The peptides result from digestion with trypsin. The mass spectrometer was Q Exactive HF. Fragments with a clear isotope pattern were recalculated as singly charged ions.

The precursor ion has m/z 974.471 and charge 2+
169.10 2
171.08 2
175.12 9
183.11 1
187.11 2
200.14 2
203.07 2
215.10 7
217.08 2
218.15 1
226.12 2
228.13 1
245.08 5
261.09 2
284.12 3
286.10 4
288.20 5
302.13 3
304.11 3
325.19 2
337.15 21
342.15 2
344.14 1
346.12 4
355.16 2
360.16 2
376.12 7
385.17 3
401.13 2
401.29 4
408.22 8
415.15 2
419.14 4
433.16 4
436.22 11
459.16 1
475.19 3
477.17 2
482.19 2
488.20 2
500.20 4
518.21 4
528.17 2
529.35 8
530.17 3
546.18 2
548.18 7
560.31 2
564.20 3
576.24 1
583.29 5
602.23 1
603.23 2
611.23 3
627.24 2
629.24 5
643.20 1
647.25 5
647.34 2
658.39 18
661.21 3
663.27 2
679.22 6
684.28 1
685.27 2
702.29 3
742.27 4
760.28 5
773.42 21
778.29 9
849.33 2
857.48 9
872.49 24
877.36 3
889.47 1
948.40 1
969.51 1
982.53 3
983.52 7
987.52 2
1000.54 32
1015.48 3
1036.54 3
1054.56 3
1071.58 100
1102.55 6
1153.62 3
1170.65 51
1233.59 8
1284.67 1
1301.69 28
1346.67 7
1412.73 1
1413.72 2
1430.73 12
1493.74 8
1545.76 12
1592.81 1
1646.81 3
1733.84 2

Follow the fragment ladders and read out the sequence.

The neutral mass is 1946.927 Da for the 2+ precursor at m/z 974.471.

y ladder as read from the C-terminus, with water plus a proton (19.018) as the base:
y1 175.12: +156.10 = R
y2 288.20: +113.08 = L/I
y3 401.29: +113.09 = L/I
y4 529.35: +128.06 = Q
y5 658.39: +129.04 = E
y6 773.42: +115.03 = D
y7 872.49: +99.07 = V
y8 1000.54: +128.05 = Q
y9 1071.58: +71.04 = A
y10 1170.65: +99.07 = V
y11 1301.69: +131.04 = M
y12 1430.73: +129.04 = E
y13 1545.76: +115.03 = D
y14 1646.81: +101.05 = T
y15 1733.84: +87.03 = S
End of the y ladder to MH+: 214.09 = a mass that would fit D + V

Reading from the N-terminal end, the b series starts at a proton (1.007):
b2 215.10: +214.09 = a mass that would fit D + V
b3 302.13: +87.03 = S
b5 518.21: +216.08 = a mass that would fit D + T, or E + S
b6 647.25: +129.04 = E
b7 778.29: +131.04 = M
b8 877.36: +99.07 = V
b9 948.40: +71.04 = A

Result: [214.09 Da]STDEMVAQVDEQLLR, incomplete where a mass is shown. Mass does not tell L from I, so L stands for either.

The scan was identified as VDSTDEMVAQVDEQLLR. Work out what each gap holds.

The gap of 214.09 is VD, calculated 214.095.
Calculated mass 1946.926 Da; observed 1946.927 Da.

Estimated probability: 99%
Labelled peaks: 175.12 is y(1), 187.11 is a(2), 200.14 is int QV-CO, 203.07 is int DS, 215.10 is b(2), 217.08 is int TD, 228.13 is int QV, 245.08 is int DE, 261.09 is int EM, 284.12 is b(3)-H2O, 286.10 is int DST-H2O, 288.20 is y(2), 302.13 is b(3), 304.11 is int DST, 344.14 is int VDE, 346.12 is int TDE, 360.16 is int EMV, 376.12 is int DEM, 385.17 is b(4)-H2O, 401.29 is y(3), 419.14 is int DSTD, 433.16 is int STDE, 475.19 is int DEMV, 477.17 is int TDEM, 500.20 is b(5)-H2O, 518.21 is b(5), 529.35 is y(4), 629.24 is b(6)-H2O, 647.25 is b(6), 658.39 is y(5), 760.28 is b(7)-H2O, 773.42 is y(6), 778.29 is b(7), 872.49 is y(7), 877.36 is b(8), 948.40 is b(9), 982.53 is y(8)-H2O, 983.52 is y(8)-NH3, 1000.54 is y(8), 1054.56 is y(9)-NH3, 1071.58 is y(9), 1153.62 is y(10)-NH3, 1170.65 is y(10), 1284.67 is y(11)-NH3, 1301.69 is y(11), 1412.73 is y(12)-H2O, 1413.72 is y(12)-H2O 13C, 1430.73 is y(12), 1545.76 is y(13), 1646.81 is y(14), 1733.84 is y(15)